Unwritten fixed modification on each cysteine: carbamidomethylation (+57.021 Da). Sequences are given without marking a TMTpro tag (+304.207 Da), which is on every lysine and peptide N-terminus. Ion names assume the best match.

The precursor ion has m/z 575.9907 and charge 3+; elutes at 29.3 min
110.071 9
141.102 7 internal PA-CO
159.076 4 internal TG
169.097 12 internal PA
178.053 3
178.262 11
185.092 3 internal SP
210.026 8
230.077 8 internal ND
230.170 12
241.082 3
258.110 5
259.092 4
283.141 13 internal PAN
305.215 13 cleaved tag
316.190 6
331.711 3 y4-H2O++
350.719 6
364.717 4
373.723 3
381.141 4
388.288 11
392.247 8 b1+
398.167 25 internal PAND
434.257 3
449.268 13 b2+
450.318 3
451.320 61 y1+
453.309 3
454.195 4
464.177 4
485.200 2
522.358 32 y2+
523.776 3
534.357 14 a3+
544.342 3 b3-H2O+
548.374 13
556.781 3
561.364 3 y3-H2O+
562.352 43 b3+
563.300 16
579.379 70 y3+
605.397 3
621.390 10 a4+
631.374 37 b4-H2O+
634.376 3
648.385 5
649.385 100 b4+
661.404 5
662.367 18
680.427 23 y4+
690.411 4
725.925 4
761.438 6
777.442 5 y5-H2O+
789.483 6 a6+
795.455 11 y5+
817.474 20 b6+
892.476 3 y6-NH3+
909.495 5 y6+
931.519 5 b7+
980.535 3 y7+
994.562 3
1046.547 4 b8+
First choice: SGLSPANDTGAK (confidence 90%)
Modified residues: only the fixed ones
Calculated mass: 1724.9554 Da
Explained intensity: 75%
Bonds covered: 11 of 11
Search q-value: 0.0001
Protein match: Glycylpeptide N-tetradecanoyltransferase 1 (Nmt1, O70310)
Taxon: Mus musculus

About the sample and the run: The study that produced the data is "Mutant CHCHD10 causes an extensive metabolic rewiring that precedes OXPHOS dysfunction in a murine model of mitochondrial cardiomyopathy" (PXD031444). Sample: Mus musculus. Sample conditions: material: heart. The digest was prepared with trypsin. MS instrument: Orbitrap Fusion Lumos | fragmentation: HCD.